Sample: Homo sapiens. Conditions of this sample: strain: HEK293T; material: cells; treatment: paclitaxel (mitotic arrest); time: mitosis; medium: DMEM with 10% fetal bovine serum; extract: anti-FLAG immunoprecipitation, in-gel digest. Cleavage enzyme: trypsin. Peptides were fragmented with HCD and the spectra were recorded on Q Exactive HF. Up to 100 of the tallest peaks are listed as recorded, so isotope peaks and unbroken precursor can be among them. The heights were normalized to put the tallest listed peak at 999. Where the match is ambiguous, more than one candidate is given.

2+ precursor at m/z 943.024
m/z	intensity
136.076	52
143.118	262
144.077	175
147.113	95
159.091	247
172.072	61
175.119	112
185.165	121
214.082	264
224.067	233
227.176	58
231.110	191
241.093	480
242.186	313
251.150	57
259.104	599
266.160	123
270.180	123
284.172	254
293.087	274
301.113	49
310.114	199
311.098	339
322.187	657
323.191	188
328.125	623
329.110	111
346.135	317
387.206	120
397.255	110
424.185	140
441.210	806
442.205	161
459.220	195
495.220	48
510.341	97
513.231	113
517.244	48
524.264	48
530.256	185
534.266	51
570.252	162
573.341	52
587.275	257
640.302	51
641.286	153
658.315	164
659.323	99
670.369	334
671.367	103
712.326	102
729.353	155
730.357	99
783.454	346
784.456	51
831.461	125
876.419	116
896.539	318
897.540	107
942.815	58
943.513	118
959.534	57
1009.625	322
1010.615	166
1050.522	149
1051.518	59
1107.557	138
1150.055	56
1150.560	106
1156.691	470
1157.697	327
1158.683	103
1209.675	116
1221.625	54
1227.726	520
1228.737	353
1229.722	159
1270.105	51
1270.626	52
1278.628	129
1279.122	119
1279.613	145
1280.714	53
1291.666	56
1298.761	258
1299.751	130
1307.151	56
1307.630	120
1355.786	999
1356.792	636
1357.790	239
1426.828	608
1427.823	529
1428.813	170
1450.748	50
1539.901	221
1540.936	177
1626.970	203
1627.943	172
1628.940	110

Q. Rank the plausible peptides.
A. [+57.0215]-NSSLAGAAFLLLC[+57.0215]LLHK
Estimated probability: 85%
Competing matches: none

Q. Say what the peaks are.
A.
a1 144.077
y1 147.113
b1 172.072
internal LL 227.176
a2 231.110
b2-H2O 241.093
internal LH 251.150
b2 259.104
y2-H2O 266.160
y2 284.172
b3-H2O 328.125
b3-NH3 329.110
b3 346.135
internal LLC[+57.0215] 387.206
y3 397.255
b4-H2O 441.210
b4 459.220
y4 510.341
b5-NH3 513.231
internal C[+57.0215]LLH 524.264
b5 530.256
b6-NH3 570.252
b6 587.275
b7-H2O 640.302
b7-NH3 641.286
b7 658.315
b7 M+1 659.323
y5 670.369
y5 M+1 671.367
b8-NH3 712.326
b8 729.353
b8 M+1 730.357
y6 783.454
y6 M+1 784.456
b9 876.419
y7 896.539
y7 M+1 897.540
y8 1009.625
y9 1156.691
y9 M+1 1157.697
y10 1227.726
y10 M+1 1228.737
y11 1298.761
y12 1355.786
y12 M+1 1356.792
y12 M+2 1357.790
y13 1426.828
y13 M+1 1427.823
y14 1539.901

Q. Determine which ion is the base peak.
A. m/z 1355.786 represents y12, namely the last 12 residues (GAAFLLLCLLHK), charge 1+.

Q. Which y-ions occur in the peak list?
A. y1, y2, y3, y4, y5, y6, y7, y8, y9, y10, y11, y12, y13 and y14.